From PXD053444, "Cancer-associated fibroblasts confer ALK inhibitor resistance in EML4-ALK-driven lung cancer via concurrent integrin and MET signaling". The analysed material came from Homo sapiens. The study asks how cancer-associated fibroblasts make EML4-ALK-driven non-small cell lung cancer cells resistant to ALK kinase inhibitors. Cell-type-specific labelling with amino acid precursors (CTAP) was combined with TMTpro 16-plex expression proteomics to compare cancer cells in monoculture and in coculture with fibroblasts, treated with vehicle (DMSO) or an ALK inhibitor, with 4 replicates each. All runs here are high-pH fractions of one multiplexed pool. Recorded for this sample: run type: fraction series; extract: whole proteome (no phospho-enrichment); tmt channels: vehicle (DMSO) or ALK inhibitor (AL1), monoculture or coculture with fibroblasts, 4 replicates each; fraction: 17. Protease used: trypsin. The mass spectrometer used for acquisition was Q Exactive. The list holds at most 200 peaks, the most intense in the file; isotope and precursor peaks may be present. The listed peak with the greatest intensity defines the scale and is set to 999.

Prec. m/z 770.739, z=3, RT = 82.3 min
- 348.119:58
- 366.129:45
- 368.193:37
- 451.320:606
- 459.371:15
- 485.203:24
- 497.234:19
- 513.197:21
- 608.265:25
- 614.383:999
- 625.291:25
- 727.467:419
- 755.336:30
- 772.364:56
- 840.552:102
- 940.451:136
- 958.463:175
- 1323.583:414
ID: NGPVEGAFSVYSDFLLYK[TMTpro]
Conf.: 99%
Runners-up: none
Modifications: a TMTpro tag on K18 | Theoretical neutral mass: 2309.1904 Da | Bond coverage: 10 of 17 | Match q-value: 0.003 | Protein: Cathepsin B (CTSB, P07858) | Protein positions: 246-263 | Taxon: Homo sapiens | Neutral mass: 2309.195 Da | Residues whose order the peaks leave open: N1-V4, G6-A7, S9-V10, Y11-D13
Interpreted peaks:
internal YSD-H2O: 348.119
internal YSD: 366.129
b4+: 368.193
y1+: 451.320
b5+: 497.234
internal YSDF: 513.197
b7-NH3+: 608.265
y2+: 614.383
b7+: 625.291
y3+: 727.467
b8-NH3+: 755.336
b8+: 772.364
y4+: 840.552
b10-H2O+: 940.451
b10+: 958.463
b13+: 1323.583